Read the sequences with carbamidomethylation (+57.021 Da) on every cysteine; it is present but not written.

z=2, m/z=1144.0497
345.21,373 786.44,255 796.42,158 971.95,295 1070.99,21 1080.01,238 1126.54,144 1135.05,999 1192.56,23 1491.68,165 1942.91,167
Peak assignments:
* 345.21 = y3
* 796.42 = y7
* 971.95 = b18 2+
* 1070.99 = b20 2+
* 1135.05 = prec-H2O 2+
* 1192.56 = b11
* 1491.68 = b14
* 1942.91 = b18
Match: EGAQEAHEAIRPSDVNTHPTK
ID confidence: 60%
Alternative assignments: other 40%
Precursor neutral mass: 2286.085 Da

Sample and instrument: The sample analysed here came from Pseudomonas putida KT2440. Experimental condition: strain: PaW85 (KT2440 isogenic); material: whole cells; genotype: rluA deletion; medium: M9 glucose + casamino acids; time: mid-log phase. The sample was digested using trypsin. Recorded on LTQ Orbitrap XL.